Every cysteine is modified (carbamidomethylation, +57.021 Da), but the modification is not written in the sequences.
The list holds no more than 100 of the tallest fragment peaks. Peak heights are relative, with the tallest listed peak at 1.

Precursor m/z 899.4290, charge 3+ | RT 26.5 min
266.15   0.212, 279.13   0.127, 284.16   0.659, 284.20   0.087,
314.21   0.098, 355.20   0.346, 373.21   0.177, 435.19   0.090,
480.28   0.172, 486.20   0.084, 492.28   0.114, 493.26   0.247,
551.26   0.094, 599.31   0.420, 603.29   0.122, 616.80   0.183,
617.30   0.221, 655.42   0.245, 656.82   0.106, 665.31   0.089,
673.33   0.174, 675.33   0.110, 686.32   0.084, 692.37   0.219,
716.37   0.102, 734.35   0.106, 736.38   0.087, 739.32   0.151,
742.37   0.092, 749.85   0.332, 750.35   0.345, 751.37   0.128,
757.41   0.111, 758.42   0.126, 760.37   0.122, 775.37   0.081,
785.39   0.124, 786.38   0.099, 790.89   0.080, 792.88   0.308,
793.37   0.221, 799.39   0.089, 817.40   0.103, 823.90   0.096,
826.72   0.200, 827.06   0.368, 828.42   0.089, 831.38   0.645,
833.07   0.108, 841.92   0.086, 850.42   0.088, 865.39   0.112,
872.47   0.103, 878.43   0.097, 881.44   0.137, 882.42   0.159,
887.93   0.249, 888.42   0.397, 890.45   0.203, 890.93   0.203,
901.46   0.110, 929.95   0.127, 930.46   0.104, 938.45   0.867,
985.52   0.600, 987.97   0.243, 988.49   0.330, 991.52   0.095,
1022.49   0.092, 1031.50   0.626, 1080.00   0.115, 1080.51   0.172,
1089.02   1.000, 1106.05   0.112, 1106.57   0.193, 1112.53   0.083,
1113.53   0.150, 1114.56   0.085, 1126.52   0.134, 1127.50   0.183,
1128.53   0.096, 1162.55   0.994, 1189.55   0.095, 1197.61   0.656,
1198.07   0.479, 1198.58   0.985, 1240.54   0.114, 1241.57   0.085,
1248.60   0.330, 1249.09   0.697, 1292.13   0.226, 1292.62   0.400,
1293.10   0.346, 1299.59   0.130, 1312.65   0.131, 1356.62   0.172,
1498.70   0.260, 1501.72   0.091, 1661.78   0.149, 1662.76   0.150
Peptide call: LSTAFDSVTLYGEDPDHRPDIYGK (prob. 99%)
Modifications: none; Theoretical neutral mass: 2695.2766 Da; Precursor error: -4.2 ppm; Share of listed intensity explained: 54%; Bond coverage: 14 of 23; Protein match: Fused isobutyryl-CoA mutase (icmF, Q1DA41); Residues: 641-664; Organism: Myxococcus xanthus
Peak labels: y19++ (1089.02), y20++ (1162.55), y21++ isotope (1198.58), y16++ (938.45), b3-H2O (284.16), y10 (1197.61), y14++ (831.38), y18++ (1031.50), y8 (985.52), y21++ (1198.07), y10++ (599.31), b4-H2O (355.20), y13++ isotope (750.35), y13++ (749.85), y22++ (1248.60), y13 (1498.70), y15++ (887.93), y8++ (493.26), b6-H2O (617.30), y6 (692.37), b4 (373.21), y4 (480.28), y19-NH3++ (1080.51), y14 (1661.78), y11 (1312.65), y16-NH3++ (929.95), y19-H2O++ (1080.00), y6-NH3 (675.33), y11++ (656.82), internal-VTL (314.21), y21-NH3++ (1189.55), y18-H2O++ (1022.49), internal-TAFD (435.19)

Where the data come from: Source organism: Myxococcus xanthus DK 1622. Experimental condition: strain: DK1622 background; material: cells. The proteins underwent trypsin digestion. Mass spectrometer: Orbitrap Exploris 480. Fragmentation method: HCD.